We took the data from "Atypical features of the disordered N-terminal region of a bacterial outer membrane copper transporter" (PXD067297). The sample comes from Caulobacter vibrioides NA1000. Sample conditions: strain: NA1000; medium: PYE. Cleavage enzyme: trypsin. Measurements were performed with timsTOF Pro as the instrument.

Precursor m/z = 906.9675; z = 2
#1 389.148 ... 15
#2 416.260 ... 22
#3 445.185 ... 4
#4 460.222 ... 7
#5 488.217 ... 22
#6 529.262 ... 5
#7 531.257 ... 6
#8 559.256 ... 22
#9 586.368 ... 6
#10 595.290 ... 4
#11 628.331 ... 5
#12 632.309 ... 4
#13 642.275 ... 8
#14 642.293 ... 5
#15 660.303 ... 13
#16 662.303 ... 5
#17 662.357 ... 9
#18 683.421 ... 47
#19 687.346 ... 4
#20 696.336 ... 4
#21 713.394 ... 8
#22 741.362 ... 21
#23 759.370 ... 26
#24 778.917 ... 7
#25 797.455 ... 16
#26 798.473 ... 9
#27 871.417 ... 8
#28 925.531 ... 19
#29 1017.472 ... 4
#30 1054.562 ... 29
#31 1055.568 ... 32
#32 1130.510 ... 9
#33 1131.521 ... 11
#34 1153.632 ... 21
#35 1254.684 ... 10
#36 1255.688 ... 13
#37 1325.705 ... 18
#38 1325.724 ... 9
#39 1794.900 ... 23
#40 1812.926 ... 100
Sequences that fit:
1. AGEMVATVEQNPGLQIR | 99%
PTMs: none | Chemical formula: C76H129N23O26S | Precursor mass error: +0.3 ppm | Explained intensity: 80% | Backbone bonds with an ion: 10 of 16 | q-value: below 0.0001 | Protein: Inositol ABC transporter, periplasmic inositol-binding protein IbpA (ibpA, A0A0H3C834) | Protein positions: 269-285 | Organism: Caulobacter vibrioides | Precursor neutral mass: 1811.920 Da
Peak assignments: 389.148 (b(4)), 416.260 (y(3)), 460.222 (a(5)), 488.217 (b(5)), 531.257 (a(6)), 559.256 (b(6)), 586.368 (y(5)), 632.309 (a(7)), 642.293 (b(7)-H2O), 660.303 (b(7)), 683.421 (y(6)), 741.362 (b(8)-H2O), 759.370 (b(8)), 797.455 (y(7)), 925.531 (y(8)), 1054.562 (y(9)), 1055.568 (y(9) isotope), 1130.510 (b(11)), 1131.521 (b(11) isotope), 1153.632 (y(10)), 1254.684 (y(11)), 1255.688 (y(11) isotope), 1325.724 (y(12)), 1812.926 (prec)